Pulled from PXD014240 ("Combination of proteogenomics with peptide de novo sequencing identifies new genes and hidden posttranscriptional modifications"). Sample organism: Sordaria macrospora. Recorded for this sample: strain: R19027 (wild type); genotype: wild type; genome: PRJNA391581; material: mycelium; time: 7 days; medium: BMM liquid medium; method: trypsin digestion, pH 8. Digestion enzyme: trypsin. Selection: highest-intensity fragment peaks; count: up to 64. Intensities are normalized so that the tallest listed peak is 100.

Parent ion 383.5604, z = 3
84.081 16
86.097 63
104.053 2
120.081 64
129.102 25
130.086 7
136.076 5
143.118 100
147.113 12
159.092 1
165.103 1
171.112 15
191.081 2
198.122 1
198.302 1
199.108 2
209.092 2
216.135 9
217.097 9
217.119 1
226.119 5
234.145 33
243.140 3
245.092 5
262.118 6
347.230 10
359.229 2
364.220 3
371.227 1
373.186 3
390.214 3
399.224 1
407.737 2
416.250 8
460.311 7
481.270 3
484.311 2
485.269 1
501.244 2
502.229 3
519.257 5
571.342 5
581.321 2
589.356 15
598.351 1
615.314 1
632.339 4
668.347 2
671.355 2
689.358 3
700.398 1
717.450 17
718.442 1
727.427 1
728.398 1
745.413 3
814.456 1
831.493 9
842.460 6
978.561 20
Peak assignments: y1 +K at 147.113; y2 +S at 234.145; y3 +I at 347.230; y4 +L at 460.311; y5 +E at 589.356; y6 +K at 717.450; y6++ at 359.229; y7 +N at 831.493; y7++ at 416.250; y8 +F at 978.561; b2 +GL at 171.112; b6 at 689.358; y1-H2O at 129.102; y1-NH3 at 130.086; y2-H2O at 216.135; y2-NH3 at 217.119; y5-H2O at 571.342; y7-NH3++ at 407.737; y8-NH3++ at 481.270; b6-H2O at 671.355; a2 at 143.118; int. FN at 262.118; int. KEL at 371.227; int. FNK at 390.214; int. KELI at 484.311; int. NKEL at 485.269; int. FNKE at 519.257; immonium K-NH3 at 84.081; immonium L/I at 86.097; immonium F at 120.081
Proposed peptide: GLFNKELISK
How sure: 0.99
Formula: C53H89N13O15
Share of listed intensity explained: 86%
Bonds covered: 8 of 9
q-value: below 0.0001
Source protein: Formate dehydrogenase (SMACR_02657, A0A8S9A2M9)
Position in protein: 311-320
Organism: Sordaria macrospora
Measured neutral mass: 1147.659 Da
Order taken from the database: G1-L2